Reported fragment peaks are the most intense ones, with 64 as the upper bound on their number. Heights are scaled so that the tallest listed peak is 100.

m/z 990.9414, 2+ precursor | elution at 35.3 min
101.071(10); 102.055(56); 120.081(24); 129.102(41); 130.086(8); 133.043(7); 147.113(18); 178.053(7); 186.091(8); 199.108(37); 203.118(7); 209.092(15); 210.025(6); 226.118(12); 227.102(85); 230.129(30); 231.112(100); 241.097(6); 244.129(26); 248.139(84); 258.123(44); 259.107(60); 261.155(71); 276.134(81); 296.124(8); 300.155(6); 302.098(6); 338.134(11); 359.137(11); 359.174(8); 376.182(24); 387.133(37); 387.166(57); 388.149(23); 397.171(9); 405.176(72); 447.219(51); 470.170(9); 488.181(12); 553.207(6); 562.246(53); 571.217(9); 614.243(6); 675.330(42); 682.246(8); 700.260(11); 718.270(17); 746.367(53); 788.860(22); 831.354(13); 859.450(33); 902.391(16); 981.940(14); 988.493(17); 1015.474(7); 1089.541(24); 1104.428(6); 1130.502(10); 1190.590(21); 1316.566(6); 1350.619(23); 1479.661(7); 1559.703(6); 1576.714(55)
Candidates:
1) QFEPEC(+57.02)TTELALDADNK, high, 99%
Modified residues: carbamidomethylation on C6
Elemental formula: C83H129N21O33S
Calculated mass: 1979.8782 Da
Error: -5.0 ppm
Matched intensity: 81%
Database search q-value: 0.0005
Precursor neutral mass: 1979.868 Da
Order not shown by the fragments: Q1-F2
Marked peaks: a1+ = 101.071, immonium E = 102.055, immonium F = 120.081, y1-H2O+ = 129.102, y1-NH3+ = 130.086, immonium C(cam) = 133.043, y1+ = 147.113, internal EP-CO = 199.108, internal EP-H2O = 209.092, internal EP = 227.102, y2-NH3+ = 244.129, a2+ = 248.139, b2-H2O+ = 258.123, b2-NH3+ = 259.107, y2+ = 261.155, b2+ = 276.134, internal ALD = 300.155, internal DAD = 302.098, y3+ = 376.182, internal PEC(+57.02) = 387.133, b3-H2O+ = 387.166, b3-NH3+ = 388.149, b3+ = 405.176, y4+ = 447.219, internal PEC(+57.02)T = 488.181, y5+ = 562.246, b5-NH3+ = 614.243, y6+ = 675.330, internal PEC(+57.02)TTE = 718.270, y7+ = 746.367, y14++ = 788.860, y8+ = 859.450, precursor-H2O++ = 981.940, y9+ = 988.493, y10+ = 1089.541, b9-H2O+ = 1104.428, y11+ = 1190.590, y12+ = 1350.619, y13+ = 1479.661, y14+ = 1576.714

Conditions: In terms of species, the sample is from Macrostomum lignano. Recorded for this sample: strain: DV1; material: adhesive footprints. Digestion was done with trypsin. Instrument and fragmentation method: Q Exactive, HCD.